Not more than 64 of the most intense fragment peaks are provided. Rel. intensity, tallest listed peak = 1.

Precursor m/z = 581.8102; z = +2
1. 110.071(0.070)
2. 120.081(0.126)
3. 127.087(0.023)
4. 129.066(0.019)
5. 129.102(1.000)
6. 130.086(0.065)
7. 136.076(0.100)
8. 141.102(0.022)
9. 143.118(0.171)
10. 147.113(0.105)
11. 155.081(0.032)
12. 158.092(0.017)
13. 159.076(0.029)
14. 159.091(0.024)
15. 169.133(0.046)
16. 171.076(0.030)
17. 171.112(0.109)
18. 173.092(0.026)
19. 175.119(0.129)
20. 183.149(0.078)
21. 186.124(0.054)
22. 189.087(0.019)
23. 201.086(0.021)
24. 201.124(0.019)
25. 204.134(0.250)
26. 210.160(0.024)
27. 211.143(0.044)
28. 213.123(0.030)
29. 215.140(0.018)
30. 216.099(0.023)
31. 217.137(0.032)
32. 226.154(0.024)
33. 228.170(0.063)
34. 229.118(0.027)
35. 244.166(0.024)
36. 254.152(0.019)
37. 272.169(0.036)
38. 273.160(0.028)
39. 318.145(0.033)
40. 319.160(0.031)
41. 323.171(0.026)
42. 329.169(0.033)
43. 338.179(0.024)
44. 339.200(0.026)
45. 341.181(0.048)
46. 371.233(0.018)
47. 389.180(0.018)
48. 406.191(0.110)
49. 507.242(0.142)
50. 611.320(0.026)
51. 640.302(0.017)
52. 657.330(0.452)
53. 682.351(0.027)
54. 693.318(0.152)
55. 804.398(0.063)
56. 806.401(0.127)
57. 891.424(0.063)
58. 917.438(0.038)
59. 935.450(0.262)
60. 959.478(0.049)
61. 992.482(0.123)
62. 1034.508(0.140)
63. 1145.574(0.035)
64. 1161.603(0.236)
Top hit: KVELWTSDGK [99%]
Modified residues: none | Monoisotopic mass: 1161.6030 Da | Cleavages seen: 9 of 9 | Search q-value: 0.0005 | Protein: Probable glutamyl endopeptidase, chloroplastic (LOC100833428, I1H682) | Species: Brachypodium distachyon | Observed mass: 1161.606 Da | Residues the ladder does not order: none
Labelled peaks: 129.102 is y1-H2O, 935.450 is y8, 204.134 is y2, 693.318 is y6, 507.242 is y5, 1034.508 is y9, 806.401 is y7, 406.191 is y4, 147.113 is y1, 130.086 is y1-NH3, 228.170 is b2, 186.124 is y2-H2O, 959.478 is b8, 211.143 is b2-NH3, 917.438 is y8-H2O, 319.160 is y3, 339.200 is b3-H2O, 159.091 is imm. W, 210.160 is b2-H2O

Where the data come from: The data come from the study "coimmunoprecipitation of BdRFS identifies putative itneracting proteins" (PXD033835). Taxonomy: Brachypodium distachyon. Co-IP eluates run briefly on 12.5% SDS-PAGE, excised as single band, reduced, alkylated, in-gel trypsin digested; nanoLC on C18 PepMap 25 cm, 30 min gradient; Q Exactive HF-X top-15 DDA with HCD. Sample conditions: material: leaf; health: healthy; extract: co-immunoprecipitation eluate, in-gel trypsin digest. Enzyme: trypsin. The software merged each recognised isotope cluster into one peak at charge 1.